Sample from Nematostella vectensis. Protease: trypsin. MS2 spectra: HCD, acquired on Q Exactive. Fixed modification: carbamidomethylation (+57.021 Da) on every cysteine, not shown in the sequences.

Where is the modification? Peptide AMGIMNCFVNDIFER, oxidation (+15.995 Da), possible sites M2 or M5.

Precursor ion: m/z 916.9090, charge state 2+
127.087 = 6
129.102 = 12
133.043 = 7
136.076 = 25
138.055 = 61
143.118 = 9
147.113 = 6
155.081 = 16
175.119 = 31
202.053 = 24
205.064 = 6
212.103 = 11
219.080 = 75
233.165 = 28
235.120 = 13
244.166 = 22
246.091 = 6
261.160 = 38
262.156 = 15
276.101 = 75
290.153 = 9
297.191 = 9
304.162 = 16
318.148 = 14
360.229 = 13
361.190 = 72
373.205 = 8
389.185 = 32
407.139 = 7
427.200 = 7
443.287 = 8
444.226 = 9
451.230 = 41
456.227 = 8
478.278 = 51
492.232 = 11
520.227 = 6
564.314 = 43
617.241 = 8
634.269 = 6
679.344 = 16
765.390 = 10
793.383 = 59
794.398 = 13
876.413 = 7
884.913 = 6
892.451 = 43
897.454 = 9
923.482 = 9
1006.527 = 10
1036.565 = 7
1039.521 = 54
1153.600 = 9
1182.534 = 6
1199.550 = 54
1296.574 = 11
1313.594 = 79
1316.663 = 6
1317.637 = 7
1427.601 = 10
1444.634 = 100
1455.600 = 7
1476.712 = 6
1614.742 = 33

The modification lies on M2, hence AM[+15.9949]GIMNCFVNDIFER. A fit to b2 at 219.080, b3 at 276.101 and y11 at 1444.634 is obtained with M2 and not with M5.

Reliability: high, 99%
Assigned peaks: 175.119 [y1] | 304.162 [y2] | 451.230 [y3] | 564.314 [y4] | 679.344 [y5] | 793.383 [y6] | 892.451 [y7] | 1039.521 [y8] | 1199.550 [y9] | 1313.594 [y10] | 1444.634 [y11] | 1614.742 [y13] | 219.080 [b2] | 276.101 [b3] | 389.185 [b4] | 520.227 [b5] | 634.269 [b6] | 1182.534 [y9-NH3] | 1296.574 [y10-NH3] | 1427.601 [y11-NH3] | 155.081 [b2-CH4SO] | 212.103 [b3-CH4SO] | 456.227 [b5-CH4SO] | 617.241 [b6-NH3] | 361.190 [a4] | 492.232 [a5] | 884.913 [prec-CH4SO++] | 205.064 [internal M[+15.9949]G] | 233.165 [internal IF-CO] | 246.091 [internal MN] | 261.160 [internal IF] | 318.148 [internal M[+15.9949]GI] | 133.043 [imm. C(cam)]